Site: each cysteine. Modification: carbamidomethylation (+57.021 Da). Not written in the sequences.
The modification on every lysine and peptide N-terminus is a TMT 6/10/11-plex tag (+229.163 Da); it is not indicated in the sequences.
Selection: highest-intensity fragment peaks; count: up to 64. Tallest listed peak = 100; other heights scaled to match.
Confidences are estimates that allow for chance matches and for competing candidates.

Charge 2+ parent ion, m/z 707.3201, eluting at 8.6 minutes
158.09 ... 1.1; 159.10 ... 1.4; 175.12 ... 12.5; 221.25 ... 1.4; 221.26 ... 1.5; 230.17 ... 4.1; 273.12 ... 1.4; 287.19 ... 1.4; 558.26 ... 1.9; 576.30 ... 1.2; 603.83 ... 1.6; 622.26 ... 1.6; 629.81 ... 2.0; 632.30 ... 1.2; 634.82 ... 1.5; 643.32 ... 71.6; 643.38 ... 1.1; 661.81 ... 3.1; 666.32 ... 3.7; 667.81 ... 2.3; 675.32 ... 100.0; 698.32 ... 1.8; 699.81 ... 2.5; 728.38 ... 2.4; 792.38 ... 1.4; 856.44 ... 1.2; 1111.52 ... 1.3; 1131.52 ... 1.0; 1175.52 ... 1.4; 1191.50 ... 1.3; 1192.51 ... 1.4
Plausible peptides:
1. GM(ox)AASEQGM(ox)DR [0.90]
Molecular formula: C51[13C]4H93N16[15N]O22S2; Calculated monoisotopic mass: 1412.6227 Da; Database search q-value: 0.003; Source protein: Uridylate kinase (pyrH, A0ABX6NEZ3); Measured neutral mass: 1412.626 Da
Labelled peaks: 158.09 y(1)-NH3; 175.12 y(1); 230.17 intact tag; 273.12 y(2)-NH3; 287.19 b(1); 558.26 y(5)-CH4SO; 576.30 b(4); 622.26 y(5); 675.32 p-CH4SO++; 698.32 p-H2O++; 728.38 b(6)-CH4SO; 792.38 b(6); 856.44 b(7)-CH4SO; 1175.52 b(10)-CH4SO

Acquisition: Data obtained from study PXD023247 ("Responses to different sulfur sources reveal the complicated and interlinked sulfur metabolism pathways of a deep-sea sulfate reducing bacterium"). Sample origin: Oceanidesulfovibrio marinus. The sample: run type: fraction series; strain: CS1; material: cells. The sample was digested using trypsin. The peptide ions were fragmented by HCD; the mass spectrometer was Q Exactive Plus.